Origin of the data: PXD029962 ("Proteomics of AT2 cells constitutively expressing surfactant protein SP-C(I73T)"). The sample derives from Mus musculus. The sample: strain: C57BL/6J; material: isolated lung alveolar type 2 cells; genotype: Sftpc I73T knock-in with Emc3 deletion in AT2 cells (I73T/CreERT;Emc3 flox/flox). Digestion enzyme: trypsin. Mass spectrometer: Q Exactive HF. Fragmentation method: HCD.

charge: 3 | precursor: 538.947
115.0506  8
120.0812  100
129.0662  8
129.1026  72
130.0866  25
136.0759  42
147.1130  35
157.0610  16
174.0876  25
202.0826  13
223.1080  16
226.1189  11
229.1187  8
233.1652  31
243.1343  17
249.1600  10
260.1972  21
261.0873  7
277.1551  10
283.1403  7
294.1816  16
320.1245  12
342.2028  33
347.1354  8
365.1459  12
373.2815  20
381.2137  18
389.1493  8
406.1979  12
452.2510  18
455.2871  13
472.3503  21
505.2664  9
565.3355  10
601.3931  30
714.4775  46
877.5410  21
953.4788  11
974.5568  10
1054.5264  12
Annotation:
120.0812,imm F
129.1026,y1-H2O
130.0866,y1-NH3
147.1130,y1
233.1652,a2
277.1551,y2-NH3
294.1816,y2
320.1245,int. FGD
342.2028,int. DLL
381.2137,y3
389.1493,int. C[+57.0215]DL
452.2510,y4
565.3355,y5
953.4788,y8
1054.5264,y9
Proposed sequence: LFGDKTC[+57.0215]DLLASFK (0.99)
PTMs: carbamidomethylation on C7; Molecular formula: C73H115N17O22S; Explained intensity: 50%; Bonds covered: 7 of 13; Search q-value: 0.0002; Observed mass: 1613.819 Da; Order not fixed by the main ion series: L1-K5, C7-L9
Another precursor seems to contribute: NSYLEVLLK/2 at m/z 539.81, with b2 202.0826, y2 260.1972, b3 365.1459, y3 373.2815, y4 472.3503, y5 601.3931, y6 714.4775, y7 877.5410